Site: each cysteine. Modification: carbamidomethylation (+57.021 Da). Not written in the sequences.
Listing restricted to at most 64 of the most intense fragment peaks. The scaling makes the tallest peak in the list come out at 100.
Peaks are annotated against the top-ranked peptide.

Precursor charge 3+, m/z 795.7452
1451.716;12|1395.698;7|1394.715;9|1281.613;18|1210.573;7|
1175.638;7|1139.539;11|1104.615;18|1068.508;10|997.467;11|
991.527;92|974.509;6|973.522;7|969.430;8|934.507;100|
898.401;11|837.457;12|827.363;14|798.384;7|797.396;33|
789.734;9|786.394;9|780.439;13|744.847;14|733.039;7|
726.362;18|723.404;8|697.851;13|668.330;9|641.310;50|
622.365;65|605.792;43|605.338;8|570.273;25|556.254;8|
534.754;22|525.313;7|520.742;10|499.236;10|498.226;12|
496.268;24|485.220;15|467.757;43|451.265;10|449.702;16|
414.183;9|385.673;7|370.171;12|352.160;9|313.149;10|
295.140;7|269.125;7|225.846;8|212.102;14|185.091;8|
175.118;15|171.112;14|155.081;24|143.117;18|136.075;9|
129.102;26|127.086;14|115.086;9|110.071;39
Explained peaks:
175.12 → y_1 +R
525.31 → y_5
622.37 → y_6 +P
780.44 → y_8 +GT
837.46 → y_9 +G
934.51 → y_10 +P
467.76 → y_10 2+
991.53 → y_11 +G
496.27 → y_11 2+
1104.62 → y_12 +L
1175.64 → y_13 +A
171.11 → b_2 +VA
668.33 → b_9
997.47 → b_14
1068.51 → b_15 +A
1139.54 → b_16 +A
1210.57 → b_17 +A
1281.61 → b_18 +A
1451.72 → b_20 +LG
451.27 → y_4-NH3
605.34 → y_6-NH3
973.52 → y_11-H2O
974.51 → y_11-NH3
143.12 → a_2
789.73 → prec-H2O 3+
127.09 → internal GP-CO
155.08 → internal GP
185.09 → internal PS
212.10 → internal GPG
269.13 → internal GPGG
313.15 → internal APSG
370.17 → internal PSGGA
Rank 1: VAPSGGAGASGGAGAAAALGPGGTPGPPVR (prob. 0.99)
Precursor mass error: -2.5 ppm | Intensity explained: 56% | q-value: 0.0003 | Source protein: SWI/SNF-related matrix-associated actin-dependent regulator of chromatin subfamily D member 1 (SMARCD1, Q96GM5) | Residues: 10-39 | Species: Homo sapiens | Neutral mass: 2384.214 Da | Termini: one end was not made by the enzyme

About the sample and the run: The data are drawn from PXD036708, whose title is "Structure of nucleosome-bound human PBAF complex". Organism of origin: Homo sapiens. Experimental condition: strain: Expi293F; material: purified recombinant PBAF complex bound to acetylated nucleosome; treatment: DSS cross-linking with ADP-BeF3. The digesting enzyme was trypsin. Precursors were fragmented using HCD; instrument: Q Exactive.